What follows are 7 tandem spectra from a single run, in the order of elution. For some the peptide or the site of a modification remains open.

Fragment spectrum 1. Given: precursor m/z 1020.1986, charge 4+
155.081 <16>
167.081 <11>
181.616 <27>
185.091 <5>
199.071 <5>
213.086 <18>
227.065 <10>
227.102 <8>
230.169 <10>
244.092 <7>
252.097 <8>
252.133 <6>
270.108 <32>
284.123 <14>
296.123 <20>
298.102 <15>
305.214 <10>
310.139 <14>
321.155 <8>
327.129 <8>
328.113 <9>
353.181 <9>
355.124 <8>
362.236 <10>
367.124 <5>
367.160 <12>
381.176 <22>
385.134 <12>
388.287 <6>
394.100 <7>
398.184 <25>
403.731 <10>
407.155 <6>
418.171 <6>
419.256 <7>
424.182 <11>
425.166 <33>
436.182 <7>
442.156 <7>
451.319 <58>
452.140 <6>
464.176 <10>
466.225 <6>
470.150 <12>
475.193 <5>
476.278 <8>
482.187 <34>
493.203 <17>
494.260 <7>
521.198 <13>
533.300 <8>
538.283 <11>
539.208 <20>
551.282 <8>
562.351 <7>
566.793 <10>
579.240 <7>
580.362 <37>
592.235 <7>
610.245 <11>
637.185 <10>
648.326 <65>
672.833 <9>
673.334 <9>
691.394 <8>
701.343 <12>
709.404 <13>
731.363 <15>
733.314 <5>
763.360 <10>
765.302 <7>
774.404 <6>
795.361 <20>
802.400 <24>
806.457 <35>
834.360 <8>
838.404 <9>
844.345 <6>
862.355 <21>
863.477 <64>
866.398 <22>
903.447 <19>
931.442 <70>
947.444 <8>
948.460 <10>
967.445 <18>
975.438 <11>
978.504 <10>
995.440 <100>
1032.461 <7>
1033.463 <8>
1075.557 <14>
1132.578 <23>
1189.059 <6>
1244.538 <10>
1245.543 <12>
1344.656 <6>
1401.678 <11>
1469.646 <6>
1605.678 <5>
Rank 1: [TMTpro]-GGGGDM[Oxidation]AEPS[Phospho]EAGDAPPDDGPPGELGPDGPDGPEEK[TMTpro]
Estimated probability: 99%
PTMs: a TMTpro tag on the N-terminus, oxidation on M6, phosphorylation on S10 and a TMTpro tag on K36
Explained intensity: 66%
Residues whose order the peaks leave open: P9-L25, P27-D28
Assignments: {"244.09": "internal-AGD", "252.13": "internal-GPP", "270.11": "internal-DGP", "284.12": "internal-DAP", "305.21": "cleaved tag", "310.14": "internal-PPD", "327.13": "internal-GPDG", "328.11": "internal-PDD", "362.24": "b(1)", "367.16": "internal-DGPP", "381.18": "internal-DAPP", "385.13": "internal-PDDG", "394.10": "internal-EPS[Phospho]", "403.73": "y(4)++", "419.26": "b(2)", "425.17": "internal-PPDD", "451.32": "y(1)", "476.28": "b(3)", "482.19": "internal-PPDDG", "494.26": "internal-PPGEL", "533.30": "b(4)", "538.28": "y(7)++", "539.21": "internal-PDGPDG", "551.28": "internal-PPGELG", "562.35": "y(2)-H2O", "566.79": "y(8)++", "579.24": "internal-PPDDGP", "580.36": "y(2)", "637.19": "internal-PS[Phospho]EAGD", "648.33": "b(5)", "672.83": "y(10)++", "673.33": "y(10)++ isotope", "691.39": "y(3)-H2O", "701.34": "y(11)++", "709.40": "y(3)", "731.36": "b(6)-CH4SO", "795.36": "b(6)", "802.40": "b(7)-CH4SO", "806.46": "y(4)", "838.40": "a(7)", "863.48": "y(5)", "866.40": "b(7)", "931.44": "b(8)-CH4SO", "967.45": "a(8)", "978.50": "y(6)", "995.44": "b(8)", "1075.56": "y(7)", "1132.58": "y(8)", "1344.66": "y(10)", "1401.68": "y(11)"}

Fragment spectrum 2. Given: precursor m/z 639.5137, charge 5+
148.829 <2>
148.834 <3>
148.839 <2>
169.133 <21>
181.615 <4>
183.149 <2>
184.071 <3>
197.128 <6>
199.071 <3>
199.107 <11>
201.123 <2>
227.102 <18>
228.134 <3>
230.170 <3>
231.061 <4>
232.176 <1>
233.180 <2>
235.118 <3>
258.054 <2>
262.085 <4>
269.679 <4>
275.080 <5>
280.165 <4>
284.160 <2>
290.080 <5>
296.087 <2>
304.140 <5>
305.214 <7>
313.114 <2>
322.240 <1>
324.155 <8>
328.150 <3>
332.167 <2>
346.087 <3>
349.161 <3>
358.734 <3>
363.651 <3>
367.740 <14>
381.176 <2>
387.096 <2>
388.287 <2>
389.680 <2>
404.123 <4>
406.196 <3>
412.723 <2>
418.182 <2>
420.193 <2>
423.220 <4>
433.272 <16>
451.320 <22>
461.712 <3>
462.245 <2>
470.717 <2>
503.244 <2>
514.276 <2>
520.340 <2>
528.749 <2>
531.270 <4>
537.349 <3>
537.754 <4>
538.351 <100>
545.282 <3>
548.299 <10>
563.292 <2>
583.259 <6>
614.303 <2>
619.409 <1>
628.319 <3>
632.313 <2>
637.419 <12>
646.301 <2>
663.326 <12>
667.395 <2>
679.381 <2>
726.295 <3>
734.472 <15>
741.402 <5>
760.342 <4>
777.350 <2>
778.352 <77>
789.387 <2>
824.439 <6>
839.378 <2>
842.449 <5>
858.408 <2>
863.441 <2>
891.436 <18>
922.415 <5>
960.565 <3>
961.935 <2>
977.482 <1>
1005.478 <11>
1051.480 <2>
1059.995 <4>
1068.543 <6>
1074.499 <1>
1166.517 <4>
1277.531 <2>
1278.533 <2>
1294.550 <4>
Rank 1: [TMTpro]-QDDDLNC[Carbamidomethyl]EPLS[Phospho]PHNITPEPVSK[TMTpro]
Estimated probability: 55%
Alternative assignments: [TMTpro]-QDDDLNC[Carbamidomethyl]EPLSPHNIT[Phospho]PEPVSK[TMTpro], 40%
Positional isomers that this scan does not fully resolve.
Assignments (best match): {"169.13": "internal-PV-CO", "197.13": "internal-PV", "199.11": "internal-TP", "227.10": "internal-EP", "228.13": "internal-LN", "231.06": "internal-DD", "235.12": "internal-PH", "262.09": "internal-C[Carbamidomethyl]E-CO", "269.68": "y(2)++", "275.08": "internal-NC[Carbamidomethyl]", "284.16": "internal-PVS", "290.08": "internal-C[Carbamidomethyl]E", "305.21": "cleaved tag", "324.16": "internal-PEP", "328.15": "internal-TPE", "346.09": "internal-DDD", "349.16": "internal-PHN", "358.73": "y(4)-H2O++", "367.74": "y(4)++", "404.12": "internal-NC[Carbamidomethyl]E", "423.22": "internal-PEPV", "433.27": "b(1)", "451.32": "y(1)", "462.25": "internal-PHNI", "520.34": "y(2)-H2O", "531.27": "b(2)-NH3", "538.35": "y(2)", "548.30": "b(2)", "563.29": "internal-PHNIT", "619.41": "y(3)-H2O", "637.42": "y(3)", "646.30": "b(3)-NH3", "663.33": "b(3)", "726.30": "internal-PLS[Phospho]PHN", "734.47": "y(4)", "760.34": "b(4)-H2O", "778.35": "b(4)", "863.44": "a(5)", "891.44": "b(5)", "960.57": "y(6)", "977.48": "a(6)", "1005.48": "b(6)", "1277.53": "b(8)-NH3", "1278.53": "b(8)-NH3 isotope", "1294.55": "b(8)"}

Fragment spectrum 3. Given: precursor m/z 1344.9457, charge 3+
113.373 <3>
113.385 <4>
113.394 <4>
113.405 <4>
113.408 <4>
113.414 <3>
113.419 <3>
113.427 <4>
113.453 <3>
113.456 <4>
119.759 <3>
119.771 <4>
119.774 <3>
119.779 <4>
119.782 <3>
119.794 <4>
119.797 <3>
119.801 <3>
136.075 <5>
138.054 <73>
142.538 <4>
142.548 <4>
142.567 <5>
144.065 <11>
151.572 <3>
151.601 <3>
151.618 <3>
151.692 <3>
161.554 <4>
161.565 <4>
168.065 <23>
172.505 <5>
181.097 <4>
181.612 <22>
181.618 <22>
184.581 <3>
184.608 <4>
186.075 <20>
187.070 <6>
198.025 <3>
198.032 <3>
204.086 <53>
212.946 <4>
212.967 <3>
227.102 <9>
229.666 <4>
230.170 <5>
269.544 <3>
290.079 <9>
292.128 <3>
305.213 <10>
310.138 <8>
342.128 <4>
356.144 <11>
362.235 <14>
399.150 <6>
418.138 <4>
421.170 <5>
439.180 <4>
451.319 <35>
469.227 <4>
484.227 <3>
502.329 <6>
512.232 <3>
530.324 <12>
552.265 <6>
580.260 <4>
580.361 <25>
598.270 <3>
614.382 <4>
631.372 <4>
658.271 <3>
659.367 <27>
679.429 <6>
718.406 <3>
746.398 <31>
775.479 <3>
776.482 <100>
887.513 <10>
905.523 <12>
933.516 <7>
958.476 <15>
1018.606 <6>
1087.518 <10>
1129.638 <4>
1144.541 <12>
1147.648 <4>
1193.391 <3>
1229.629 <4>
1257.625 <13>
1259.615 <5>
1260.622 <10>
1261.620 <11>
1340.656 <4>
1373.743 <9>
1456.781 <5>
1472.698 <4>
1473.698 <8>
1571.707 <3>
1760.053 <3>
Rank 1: [TMTpro]-GPAESPDEGITTTEGEGEC[Carbamidomethyl]EQT[Phospho]PEELEPVEK[TMTpro]
Estimated probability: 95%
PTMs: a TMTpro tag on the N-terminus, carbamidomethylation on C19, phosphorylation on T22 and a TMTpro tag on K31
Explained intensity: 46%
Residues whose order the peaks leave open: P2-A3, P6-D7, T11-T22, P23-E24
Assignments: {"305.21": "cleaved tag", "342.13": "internal-PDE", "356.14": "internal-PEE", "362.24": "b(1)", "399.15": "internal-PDEG", "418.14": "internal-C[Carbamidomethyl]EQ", "451.32": "y(1)", "469.23": "internal-PEEL", "502.33": "a(3)", "512.23": "internal-PDEGI", "530.32": "b(3)", "580.36": "y(2)", "598.27": "internal-PEELE", "631.37": "a(4)", "659.37": "b(4)", "679.43": "y(3)", "718.41": "a(5)", "746.40": "b(5)", "776.48": "y(4)", "887.51": "y(5)-H2O", "905.52": "y(5)", "958.48": "b(7)", "1018.61": "y(6)", "1087.52": "b(8)", "1129.64": "y(7)-H2O", "1144.54": "b(9)", "1147.65": "y(7)", "1229.63": "a(10)", "1257.63": "b(10)", "1340.66": "b(11)-H2O", "1373.74": "y(9)", "1456.78": "y(10)-H3PO4"}

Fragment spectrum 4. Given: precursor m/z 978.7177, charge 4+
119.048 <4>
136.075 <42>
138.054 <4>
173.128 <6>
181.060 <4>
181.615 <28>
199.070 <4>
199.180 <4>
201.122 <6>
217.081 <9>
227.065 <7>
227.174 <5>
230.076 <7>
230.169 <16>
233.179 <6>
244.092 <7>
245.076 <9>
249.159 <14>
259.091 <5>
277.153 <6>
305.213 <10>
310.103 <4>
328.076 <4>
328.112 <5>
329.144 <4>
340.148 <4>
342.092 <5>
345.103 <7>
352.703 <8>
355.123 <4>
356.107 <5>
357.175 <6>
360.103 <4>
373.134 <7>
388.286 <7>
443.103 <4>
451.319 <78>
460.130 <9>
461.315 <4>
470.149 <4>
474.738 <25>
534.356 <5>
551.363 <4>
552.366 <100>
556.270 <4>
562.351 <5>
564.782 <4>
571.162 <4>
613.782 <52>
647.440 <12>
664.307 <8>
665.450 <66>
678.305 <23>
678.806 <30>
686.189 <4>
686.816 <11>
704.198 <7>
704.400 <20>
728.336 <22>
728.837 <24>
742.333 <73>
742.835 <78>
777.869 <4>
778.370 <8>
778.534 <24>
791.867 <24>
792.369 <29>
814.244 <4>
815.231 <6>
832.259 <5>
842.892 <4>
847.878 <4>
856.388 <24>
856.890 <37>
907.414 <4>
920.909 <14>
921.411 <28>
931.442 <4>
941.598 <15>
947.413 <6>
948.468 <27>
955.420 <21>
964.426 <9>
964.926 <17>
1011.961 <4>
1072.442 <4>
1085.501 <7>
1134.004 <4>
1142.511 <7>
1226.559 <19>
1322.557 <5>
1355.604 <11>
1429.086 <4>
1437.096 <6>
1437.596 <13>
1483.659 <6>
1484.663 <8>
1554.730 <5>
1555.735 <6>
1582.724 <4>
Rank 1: [TMTpro]-RQDEDYDEQVEESLQDEDDNDVYILTK[TMTpro]
Estimated probability: 99%
PTMs: a TMTpro tag on the N-terminus and a TMTpro tag on K27
Explained intensity: 80%
Residues whose order the peaks leave open: Q2-D3, E4-D5, L14-D16, E17-V22
Assignments: {"136.08": "imm. Y", "173.13": "internal-SL-CO", "199.07": "internal-ES-H2O", "199.18": "internal-IL-CO", "201.12": "internal-SL", "217.08": "internal-ES", "227.07": "internal-DE-H2O", "227.17": "internal-IL", "230.08": "internal-DN", "244.09": "internal-QD", "245.08": "internal-DE", "249.16": "internal-YI-CO", "259.09": "internal-EE", "277.15": "internal-YI", "305.21": "cleaved tag", "329.14": "internal-NDV", "342.09": "internal-DED-H2O", "345.10": "internal-DDN", "352.70": "b(3)++", "355.12": "internal-QDE-H2O", "357.18": "internal-EQV", "360.10": "internal-DED", "373.13": "internal-QDE", "451.32": "y(1)", "460.13": "internal-DDND", "461.32": "b(1)", "474.74": "b(5)++", "534.36": "y(2)-H2O", "552.37": "y(2)", "556.27": "b(6)++", "613.78": "b(7)++", "647.44": "y(3)-H2O", "665.45": "y(3)", "678.31": "b(8)++", "678.81": "b(8)++ isotope", "704.40": "b(3)", "742.33": "b(9)++", "742.84": "b(9)++ isotope", "778.53": "y(4)", "791.87": "b(10)++", "792.37": "b(10)++ isotope", "847.88": "b(11)-NH3++", "856.39": "b(11)++", "856.89": "b(11)++ isotope", "920.91": "b(12)++", "921.41": "b(12)++ isotope", "931.44": "b(5)-NH3", "941.60": "y(5)", "948.47": "b(5)", "955.42": "b(13)-H2O++", "964.43": "b(13)++", "964.93": "b(13)++ isotope", "1011.96": "b(14)-H2O++", "1134.00": "b(16)-NH3++", "1142.51": "b(16)++", "1226.56": "b(7)", "1355.60": "b(8)", "1483.66": "b(9)", "1484.66": "b(9) isotope", "1554.73": "a(10)", "1555.74": "a(10) isotope", "1582.72": "b(10)"}

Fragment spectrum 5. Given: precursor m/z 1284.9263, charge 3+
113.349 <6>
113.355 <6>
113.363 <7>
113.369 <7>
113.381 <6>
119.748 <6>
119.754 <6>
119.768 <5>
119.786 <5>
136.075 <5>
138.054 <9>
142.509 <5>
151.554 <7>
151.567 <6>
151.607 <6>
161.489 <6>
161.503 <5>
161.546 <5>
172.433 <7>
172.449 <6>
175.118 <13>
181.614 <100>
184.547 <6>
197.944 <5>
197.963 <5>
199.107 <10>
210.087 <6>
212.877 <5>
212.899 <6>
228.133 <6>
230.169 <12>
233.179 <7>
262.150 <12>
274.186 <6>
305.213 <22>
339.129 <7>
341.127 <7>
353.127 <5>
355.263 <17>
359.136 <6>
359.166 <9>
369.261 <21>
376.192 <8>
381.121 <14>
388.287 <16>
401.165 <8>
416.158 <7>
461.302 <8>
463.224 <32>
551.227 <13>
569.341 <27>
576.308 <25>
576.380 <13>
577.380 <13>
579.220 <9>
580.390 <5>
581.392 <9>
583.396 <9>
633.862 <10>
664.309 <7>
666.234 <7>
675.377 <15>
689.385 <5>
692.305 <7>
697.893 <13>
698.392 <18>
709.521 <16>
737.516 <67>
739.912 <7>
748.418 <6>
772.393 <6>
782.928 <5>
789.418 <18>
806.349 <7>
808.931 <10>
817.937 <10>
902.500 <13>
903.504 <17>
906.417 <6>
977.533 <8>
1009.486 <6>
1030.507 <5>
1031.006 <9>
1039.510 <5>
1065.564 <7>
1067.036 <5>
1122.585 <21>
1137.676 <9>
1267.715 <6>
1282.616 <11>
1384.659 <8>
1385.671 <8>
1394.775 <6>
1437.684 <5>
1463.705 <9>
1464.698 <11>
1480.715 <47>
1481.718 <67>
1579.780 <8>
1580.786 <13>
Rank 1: [TMTpro]-K[TMTpro]PSTDEQTS[Phospho]S[Phospho]AEEDVPTC[Carbamidomethyl]GYLNVLSNSR
Estimated probability: 90%
Alternative assignments: [TMTpro]-K[TMTpro]PSTDEQT[Phospho]SS[Phospho]AEEDVPTC[Carbamidomethyl]GYLNVLSNSR, 10%
Positional isomers that this scan does not fully resolve.
PTMs: a TMTpro tag on the N-terminus, a TMTpro tag on K1, phosphorylation on S9, phosphorylation on S10 and carbamidomethylation on C18
Explained intensity: 54%
Residues whose order the peaks leave open: P2-S3, T4-D5, S9-D14, P16-T17
Assignments (best match): {"136.08": "imm. Y", "175.12": "y(1)", "199.11": "internal-PT", "228.13": "internal-LN", "262.15": "y(2)", "305.21": "cleaved tag", "341.13": "internal-PTC[Carbamidomethyl]-H2O", "359.14": "internal-PTC[Carbamidomethyl]", "359.17": "y(3)-NH3", "369.26": "b(1)++", "376.19": "y(3)", "381.12": "internal-C[Carbamidomethyl]GY", "401.17": "internal-PSTD", "416.16": "internal-PTC[Carbamidomethyl]G", "461.30": "b(3)++", "463.22": "y(4)", "569.34": "b(5)++", "576.31": "y(5)", "579.22": "internal-PTC[Carbamidomethyl]GY", "633.86": "b(6)++", "675.38": "y(6)", "692.31": "internal-PTC[Carbamidomethyl]GYL", "697.89": "b(7)++", "698.39": "b(7)++ isotope", "709.52": "a(1)", "737.52": "b(1)", "748.42": "b(8)++", "772.39": "y(7)-NH3", "782.93": "b(9)-H3PO4++", "789.42": "y(7)", "902.50": "y(8)", "1065.56": "y(9)", "1122.59": "y(10)", "1137.68": "b(5)", "1282.62": "y(11)", "1394.78": "b(7)", "1480.72": "y(13)", "1481.72": "y(13) isotope", "1579.78": "y(14)", "1580.79": "y(14) isotope"}

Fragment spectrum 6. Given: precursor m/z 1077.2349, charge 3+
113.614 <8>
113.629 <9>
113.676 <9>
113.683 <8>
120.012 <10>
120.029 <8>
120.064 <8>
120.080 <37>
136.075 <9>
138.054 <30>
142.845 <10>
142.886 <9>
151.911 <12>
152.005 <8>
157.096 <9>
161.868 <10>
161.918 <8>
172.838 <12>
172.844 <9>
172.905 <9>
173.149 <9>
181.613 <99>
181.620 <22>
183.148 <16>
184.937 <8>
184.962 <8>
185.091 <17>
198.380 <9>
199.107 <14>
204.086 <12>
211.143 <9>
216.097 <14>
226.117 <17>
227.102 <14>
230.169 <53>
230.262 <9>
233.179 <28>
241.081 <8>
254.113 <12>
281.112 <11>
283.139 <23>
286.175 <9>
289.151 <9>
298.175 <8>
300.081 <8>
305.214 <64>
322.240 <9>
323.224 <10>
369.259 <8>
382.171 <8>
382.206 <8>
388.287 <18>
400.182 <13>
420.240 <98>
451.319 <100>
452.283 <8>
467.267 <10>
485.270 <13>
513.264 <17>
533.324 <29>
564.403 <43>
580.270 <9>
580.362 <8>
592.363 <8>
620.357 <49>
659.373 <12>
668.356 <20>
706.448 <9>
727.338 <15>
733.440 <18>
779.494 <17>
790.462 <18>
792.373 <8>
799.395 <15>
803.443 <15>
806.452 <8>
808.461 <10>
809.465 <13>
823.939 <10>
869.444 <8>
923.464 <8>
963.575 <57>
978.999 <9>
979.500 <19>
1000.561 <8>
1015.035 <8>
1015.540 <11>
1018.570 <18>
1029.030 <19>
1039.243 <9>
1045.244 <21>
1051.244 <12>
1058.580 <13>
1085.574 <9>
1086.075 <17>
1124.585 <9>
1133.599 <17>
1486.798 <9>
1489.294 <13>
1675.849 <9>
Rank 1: [TMTpro]-DLSLGLDDSRTNT[Phospho]PQGVLPSSQLK[TMTpro]
Estimated probability: 65%
Alternative assignments: [TMTpro]-DLSLGLDDS[Phospho]RTNTPQGVLPSSQLK[TMTpro], 25%; [TMTpro]-DLSLGLDDSRT[Phospho]NTPQGVLPSSQLK[TMTpro], 10%
Positional isomers that this scan does not fully resolve.
Assignments (best match): {"283.14": "internal-PQG", "298.18": "internal-LPS", "305.21": "cleaved tag", "382.21": "internal-PQGV", "400.18": "internal-PSSQ", "420.24": "b(1)", "451.32": "y(1)", "513.26": "internal-PSSQL", "533.32": "b(2)", "564.40": "y(2)", "592.36": "a(3)", "620.36": "b(3)", "733.44": "b(4)", "779.49": "y(4)", "790.46": "b(5)", "963.58": "y(6)", "979.00": "b(16)-H3PO4++", "979.50": "b(16)-H3PO4++ isotope", "1000.56": "b(7)-H2O", "1018.57": "b(7)", "1133.60": "b(8)"}

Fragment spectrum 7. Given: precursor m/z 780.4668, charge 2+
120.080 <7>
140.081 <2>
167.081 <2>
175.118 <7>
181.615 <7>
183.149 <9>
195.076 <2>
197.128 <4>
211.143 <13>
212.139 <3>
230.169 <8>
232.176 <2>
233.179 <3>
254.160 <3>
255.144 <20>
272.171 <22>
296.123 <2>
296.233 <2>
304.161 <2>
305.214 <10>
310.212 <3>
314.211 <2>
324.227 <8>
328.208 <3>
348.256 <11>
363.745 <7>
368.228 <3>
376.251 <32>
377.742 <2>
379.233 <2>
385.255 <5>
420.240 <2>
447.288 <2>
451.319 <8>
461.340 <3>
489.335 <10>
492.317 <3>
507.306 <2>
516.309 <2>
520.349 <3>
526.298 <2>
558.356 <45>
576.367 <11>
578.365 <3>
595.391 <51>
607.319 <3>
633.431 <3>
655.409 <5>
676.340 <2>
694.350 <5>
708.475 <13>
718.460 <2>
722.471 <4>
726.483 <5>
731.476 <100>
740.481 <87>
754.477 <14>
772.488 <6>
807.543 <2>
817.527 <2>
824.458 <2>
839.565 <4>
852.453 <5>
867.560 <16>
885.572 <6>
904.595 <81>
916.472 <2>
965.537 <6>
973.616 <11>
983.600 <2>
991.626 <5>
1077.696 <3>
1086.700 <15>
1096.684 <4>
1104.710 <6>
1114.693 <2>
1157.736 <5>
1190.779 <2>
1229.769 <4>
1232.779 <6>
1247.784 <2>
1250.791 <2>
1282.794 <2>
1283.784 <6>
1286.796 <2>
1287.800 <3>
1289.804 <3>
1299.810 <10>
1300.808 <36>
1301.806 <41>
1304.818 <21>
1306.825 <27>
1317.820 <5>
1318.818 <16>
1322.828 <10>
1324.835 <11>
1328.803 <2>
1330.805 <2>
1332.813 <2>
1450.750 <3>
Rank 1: [TMTpro]-ALS[Phospho]PVIPLIPR
Estimated probability: 99%
PTMs: a TMTpro tag on the N-terminus and phosphorylation on S3
Explained intensity: 54%
Residues whose order the peaks leave open: P7-L8
Assignments: {"175.12": "y(1)", "183.15": "internal-IP-CO", "197.13": "internal-PV", "211.14": "internal-IP", "254.16": "y(2)-H2O", "255.14": "y(2)-NH3", "272.17": "y(2)", "305.21": "cleaved tag", "310.21": "internal-PVI", "324.23": "internal-IPL", "348.26": "a(1)", "368.23": "y(3)-NH3", "376.25": "b(1)", "385.26": "y(3)", "461.34": "a(2)", "489.34": "b(2)", "520.35": "internal-PVIPL", "558.36": "b(3)-H3PO4", "578.37": "y(5)-NH3", "595.39": "y(5)", "633.43": "internal-PVIPLI", "655.41": "b(4)-H3PO4", "708.48": "y(6)", "731.48": "parent-H3PO4++", "754.48": "b(5)-H3PO4", "807.54": "y(7)", "824.46": "a(5)", "852.45": "b(5)", "867.56": "b(6)-H3PO4", "904.60": "y(8)", "965.54": "b(6)", "973.62": "y(9)-H3PO4", "1077.70": "b(8)-H3PO4", "1086.70": "y(10)-H3PO4", "1190.78": "b(9)-H3PO4"}

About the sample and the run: Sample organism: Homo sapiens. Recorded for this sample: strain: RPE1; material: cells; tmt mix: wild type and Cdh1 mutant, barasertib and untreated. Protease: trypsin. Peptides were fragmented with HCD and the spectra were recorded on Orbitrap Eclipse.